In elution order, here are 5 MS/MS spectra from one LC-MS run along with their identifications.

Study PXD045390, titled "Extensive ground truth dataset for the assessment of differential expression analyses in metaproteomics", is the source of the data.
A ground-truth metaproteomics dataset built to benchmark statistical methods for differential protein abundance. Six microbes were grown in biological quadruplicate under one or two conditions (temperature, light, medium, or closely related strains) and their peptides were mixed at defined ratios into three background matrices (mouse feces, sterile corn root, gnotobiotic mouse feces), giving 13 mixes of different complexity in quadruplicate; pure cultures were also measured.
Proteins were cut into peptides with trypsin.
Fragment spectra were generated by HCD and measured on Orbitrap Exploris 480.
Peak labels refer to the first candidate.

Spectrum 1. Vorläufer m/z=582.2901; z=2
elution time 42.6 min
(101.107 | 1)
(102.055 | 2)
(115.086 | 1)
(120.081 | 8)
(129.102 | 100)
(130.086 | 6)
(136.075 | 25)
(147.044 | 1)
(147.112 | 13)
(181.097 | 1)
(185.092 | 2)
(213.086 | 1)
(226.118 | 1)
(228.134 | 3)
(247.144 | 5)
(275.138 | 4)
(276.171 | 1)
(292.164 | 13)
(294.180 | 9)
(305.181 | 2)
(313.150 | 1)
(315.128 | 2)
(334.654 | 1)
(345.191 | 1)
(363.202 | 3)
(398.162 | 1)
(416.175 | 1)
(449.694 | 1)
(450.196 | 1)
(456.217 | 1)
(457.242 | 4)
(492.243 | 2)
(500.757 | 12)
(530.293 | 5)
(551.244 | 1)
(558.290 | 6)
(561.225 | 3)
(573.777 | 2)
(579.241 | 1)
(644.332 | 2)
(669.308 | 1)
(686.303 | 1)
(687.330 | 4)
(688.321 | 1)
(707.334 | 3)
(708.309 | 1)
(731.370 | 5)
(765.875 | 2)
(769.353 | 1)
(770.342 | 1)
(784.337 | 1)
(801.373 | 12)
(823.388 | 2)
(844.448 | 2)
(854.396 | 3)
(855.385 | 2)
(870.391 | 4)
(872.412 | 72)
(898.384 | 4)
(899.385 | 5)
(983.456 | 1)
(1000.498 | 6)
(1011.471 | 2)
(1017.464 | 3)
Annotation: 129.102 y1-H2O, 872.412 y7, 136.075 Y immonium, 147.112 y1, 292.164 b2, 500.757 y8^2, 801.373 y6, 294.180 y2, 120.081 F immonium, 130.086 y1-NH3, 558.290 y4, 1000.498 y8, 870.391 b7, 275.138 b2-NH3, 457.242 y3, 687.330 y5, 363.202 b3, 854.396 y7-H2O, 707.334 b6, 1017.464 b8, 855.385 y7-NH3, 492.243 y8-NH3^2, 315.128 internal ANE, 102.055 E immonium, 573.777 precursor-NH3^2, 416.175 internal ANET, 345.191 b3-H2O, 101.107 K immonium, 276.171 y2-H2O
ID: YKANETYFK
P(correct): 0.99
Monoisotopic mass: 1162.5659 Da | Observed mass: 1162.566 Da
Probable co-eluting peptide: PDSRPDTELSNPQSAK [z=3] - 213.086 b2, 305.181 y3, 456.217 b4, 530.293 y5, 644.332 y6, 731.370 y7, 844.448 y8, 898.384 b8, 1011.471 b9

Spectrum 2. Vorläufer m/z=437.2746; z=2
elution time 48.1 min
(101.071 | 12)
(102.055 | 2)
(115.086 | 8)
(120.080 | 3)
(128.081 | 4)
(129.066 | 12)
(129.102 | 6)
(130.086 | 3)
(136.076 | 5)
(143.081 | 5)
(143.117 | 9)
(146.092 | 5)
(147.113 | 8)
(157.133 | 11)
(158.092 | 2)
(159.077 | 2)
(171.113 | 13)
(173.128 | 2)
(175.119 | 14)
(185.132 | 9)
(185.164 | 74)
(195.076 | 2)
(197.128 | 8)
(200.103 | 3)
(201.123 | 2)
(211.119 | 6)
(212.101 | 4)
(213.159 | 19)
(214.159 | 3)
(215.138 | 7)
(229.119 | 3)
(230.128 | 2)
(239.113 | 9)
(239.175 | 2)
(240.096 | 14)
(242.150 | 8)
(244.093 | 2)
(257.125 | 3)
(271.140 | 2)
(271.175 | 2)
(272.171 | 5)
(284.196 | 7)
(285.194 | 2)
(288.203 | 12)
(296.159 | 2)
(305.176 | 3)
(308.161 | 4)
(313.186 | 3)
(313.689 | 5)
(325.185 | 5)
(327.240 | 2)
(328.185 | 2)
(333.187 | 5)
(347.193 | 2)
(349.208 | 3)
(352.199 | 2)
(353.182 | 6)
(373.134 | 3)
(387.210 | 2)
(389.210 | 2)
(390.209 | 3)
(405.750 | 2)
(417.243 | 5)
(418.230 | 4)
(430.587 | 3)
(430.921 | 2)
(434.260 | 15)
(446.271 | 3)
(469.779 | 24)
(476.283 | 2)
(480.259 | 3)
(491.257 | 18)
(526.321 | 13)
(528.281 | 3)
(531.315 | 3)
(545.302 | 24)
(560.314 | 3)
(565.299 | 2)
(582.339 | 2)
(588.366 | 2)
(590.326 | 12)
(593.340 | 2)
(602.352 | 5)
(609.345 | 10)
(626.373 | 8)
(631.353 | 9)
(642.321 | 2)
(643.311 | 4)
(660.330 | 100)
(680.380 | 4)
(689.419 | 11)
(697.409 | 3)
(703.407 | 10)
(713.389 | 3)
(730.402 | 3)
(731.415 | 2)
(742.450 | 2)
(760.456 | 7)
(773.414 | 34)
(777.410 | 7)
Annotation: 101.071 Q immonium, 157.133 a2, 689.419 y6, 185.132 b2, 147.113 y1, 760.456 y7, 129.102 y1-H2O, 130.086 y1-NH3, 588.366 y5, 742.450 y7-H2O
ID: LATVQTIK
P(correct): 0.90
Monoisotopic mass: 872.5331 Da | Observed mass: 872.535 Da

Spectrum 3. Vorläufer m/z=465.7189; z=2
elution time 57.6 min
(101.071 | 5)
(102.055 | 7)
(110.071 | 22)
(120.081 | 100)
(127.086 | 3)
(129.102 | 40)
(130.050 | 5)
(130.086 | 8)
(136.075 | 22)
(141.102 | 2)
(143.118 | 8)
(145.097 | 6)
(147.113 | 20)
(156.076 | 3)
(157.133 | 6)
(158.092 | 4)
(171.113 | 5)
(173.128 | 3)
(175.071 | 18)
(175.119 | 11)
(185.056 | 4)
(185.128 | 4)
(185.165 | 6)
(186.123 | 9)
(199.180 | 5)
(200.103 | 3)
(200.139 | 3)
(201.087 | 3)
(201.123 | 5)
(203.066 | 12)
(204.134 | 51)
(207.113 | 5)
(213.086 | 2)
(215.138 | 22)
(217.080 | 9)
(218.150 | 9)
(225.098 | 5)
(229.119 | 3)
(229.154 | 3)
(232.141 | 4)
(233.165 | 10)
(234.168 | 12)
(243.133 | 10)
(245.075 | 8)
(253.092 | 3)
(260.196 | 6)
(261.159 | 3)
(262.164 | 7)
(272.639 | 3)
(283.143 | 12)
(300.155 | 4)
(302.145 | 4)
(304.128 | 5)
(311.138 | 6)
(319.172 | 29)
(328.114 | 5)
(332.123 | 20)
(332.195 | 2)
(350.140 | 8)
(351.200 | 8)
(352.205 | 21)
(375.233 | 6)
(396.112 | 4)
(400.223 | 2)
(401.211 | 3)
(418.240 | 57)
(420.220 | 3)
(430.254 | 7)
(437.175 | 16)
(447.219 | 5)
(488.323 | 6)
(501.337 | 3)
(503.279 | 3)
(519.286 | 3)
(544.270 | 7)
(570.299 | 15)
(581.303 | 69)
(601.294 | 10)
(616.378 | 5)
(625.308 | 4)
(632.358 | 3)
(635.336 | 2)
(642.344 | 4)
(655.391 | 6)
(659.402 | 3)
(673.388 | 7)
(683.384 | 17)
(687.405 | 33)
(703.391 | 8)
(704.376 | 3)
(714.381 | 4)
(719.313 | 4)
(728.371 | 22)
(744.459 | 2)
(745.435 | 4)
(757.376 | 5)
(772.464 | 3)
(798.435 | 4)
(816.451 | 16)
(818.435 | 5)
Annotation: 120.081 F immonium, 581.303 y5, 418.240 y4, 319.172 y3, 136.075 Y immonium, 728.371 y6, 332.123 b3-H2O, 175.071 a2, 203.066 b2, 175.119 y1, 232.141 y2, 185.056 b2-H2O, 302.145 y3-NH3, 158.092 y1-NH3, 401.211 y4-NH3
ID: DSFYVSGR
P(correct): 0.99
Monoisotopic mass: 929.4243 Da | Observed mass: 929.423 Da
Probable co-eluting peptide: IDALVSTGR [z=2] - 229.119 b2, 300.155 b3, 420.220 y4, 519.286 y5, 818.435 y8

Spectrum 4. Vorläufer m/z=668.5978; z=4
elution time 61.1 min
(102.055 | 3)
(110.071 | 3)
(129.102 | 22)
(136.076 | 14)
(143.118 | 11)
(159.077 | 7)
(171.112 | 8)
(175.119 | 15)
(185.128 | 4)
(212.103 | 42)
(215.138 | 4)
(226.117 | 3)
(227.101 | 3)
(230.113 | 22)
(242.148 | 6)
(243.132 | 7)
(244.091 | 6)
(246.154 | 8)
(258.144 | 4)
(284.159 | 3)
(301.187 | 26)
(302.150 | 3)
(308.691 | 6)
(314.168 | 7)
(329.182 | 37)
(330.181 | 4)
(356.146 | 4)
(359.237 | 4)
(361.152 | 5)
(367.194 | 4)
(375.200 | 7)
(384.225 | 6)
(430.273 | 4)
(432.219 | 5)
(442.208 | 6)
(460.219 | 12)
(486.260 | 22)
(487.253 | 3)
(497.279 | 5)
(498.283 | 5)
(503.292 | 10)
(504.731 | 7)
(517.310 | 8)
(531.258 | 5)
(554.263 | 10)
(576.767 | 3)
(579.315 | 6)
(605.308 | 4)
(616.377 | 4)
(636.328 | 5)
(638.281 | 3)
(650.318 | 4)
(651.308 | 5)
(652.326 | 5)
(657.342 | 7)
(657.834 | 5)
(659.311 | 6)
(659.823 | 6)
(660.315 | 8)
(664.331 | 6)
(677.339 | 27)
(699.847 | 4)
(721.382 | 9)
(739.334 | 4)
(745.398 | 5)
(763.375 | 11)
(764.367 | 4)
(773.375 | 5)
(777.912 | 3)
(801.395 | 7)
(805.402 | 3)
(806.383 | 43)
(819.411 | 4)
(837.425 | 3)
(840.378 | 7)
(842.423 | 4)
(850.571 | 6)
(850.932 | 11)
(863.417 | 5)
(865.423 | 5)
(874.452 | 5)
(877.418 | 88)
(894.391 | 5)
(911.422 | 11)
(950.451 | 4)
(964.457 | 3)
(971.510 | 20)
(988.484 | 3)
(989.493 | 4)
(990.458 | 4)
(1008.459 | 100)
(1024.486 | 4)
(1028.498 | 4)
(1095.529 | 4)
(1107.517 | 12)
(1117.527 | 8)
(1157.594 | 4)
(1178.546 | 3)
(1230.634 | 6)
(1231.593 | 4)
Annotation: 486.260 y8^2, 971.510 y8, 175.119 y1, 136.076 Y immonium, 763.375 b7, 850.932 b16^2, 503.292 y4, 721.382 y12^2, 1117.527 b11, 657.342 y11^2, 375.200 y3, 801.395 b15^2, 308.691 y5^2, 664.331 precursor-NH3^4, 874.452 y7, 605.308 b5, 842.423 b8-H2O, 1028.498 b19^2, 989.493 b10 13C, 616.377 y5, 988.484 b10, 102.055 E immonium
ID: YSTRPGTPGAELKDQVPEEIKAER
P(correct): 0.99
Monoisotopic mass: 2670.3613 Da | Observed mass: 2670.362 Da
Probable co-eluting peptide: ASAVMAEC(cam)SALAR [z=2] - 159.077 b2, 230.113 b3, 246.154 y2, 329.182 b4, 359.237 y3, 430.273 y4, 460.219 b5, 517.310 y5, 531.258 b6, 677.339 y6, 806.383 y7, 877.418 y8, 1008.459 y9

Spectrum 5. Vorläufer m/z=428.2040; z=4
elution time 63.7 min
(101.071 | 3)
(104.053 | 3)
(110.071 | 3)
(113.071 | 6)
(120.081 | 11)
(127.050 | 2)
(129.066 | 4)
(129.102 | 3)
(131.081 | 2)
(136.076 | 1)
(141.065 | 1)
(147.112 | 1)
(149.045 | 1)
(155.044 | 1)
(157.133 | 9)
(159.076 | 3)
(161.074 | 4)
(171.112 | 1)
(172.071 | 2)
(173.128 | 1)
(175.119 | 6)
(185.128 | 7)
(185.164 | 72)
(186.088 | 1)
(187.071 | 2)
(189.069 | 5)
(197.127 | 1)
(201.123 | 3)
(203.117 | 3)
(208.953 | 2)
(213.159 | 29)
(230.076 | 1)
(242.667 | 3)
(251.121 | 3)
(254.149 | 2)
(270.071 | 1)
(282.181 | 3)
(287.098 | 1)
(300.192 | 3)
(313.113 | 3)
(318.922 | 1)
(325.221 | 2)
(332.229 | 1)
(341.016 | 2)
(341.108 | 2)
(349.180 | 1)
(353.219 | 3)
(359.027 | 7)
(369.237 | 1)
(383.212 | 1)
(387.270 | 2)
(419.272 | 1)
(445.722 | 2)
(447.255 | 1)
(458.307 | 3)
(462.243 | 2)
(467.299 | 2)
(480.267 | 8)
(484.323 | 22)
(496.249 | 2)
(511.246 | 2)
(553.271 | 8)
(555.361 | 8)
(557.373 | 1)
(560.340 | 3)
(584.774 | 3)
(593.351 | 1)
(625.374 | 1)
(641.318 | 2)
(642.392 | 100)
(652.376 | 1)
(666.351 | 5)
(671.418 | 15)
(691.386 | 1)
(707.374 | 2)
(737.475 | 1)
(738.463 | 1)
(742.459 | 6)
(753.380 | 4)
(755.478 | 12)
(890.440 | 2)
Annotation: 120.081 F immonium, 480.267 y4, 175.119 y1, 753.380 y6, 129.066 b2, 101.071 a2, 104.053 M immonium, 110.071 H immonium, 584.774 y9^2, 445.722 y7^2, 890.440 y7, 641.318 y10^2, 341.108 b4-NH3, 511.246 y8^2, 593.351 y5, 383.212 y3
ID: AGNDALFMHC(cam)LPAHR
P(correct): 0.90
Monoisotopic mass: 1708.7926 Da | Observed mass: 1708.787 Da
Probable co-eluting peptide: VLSAPVIR [z=2] - 213.159 b2, 300.192 b3, 387.270 y3, 484.323 y4, 555.361 y5, 642.392 y6, 755.478 y7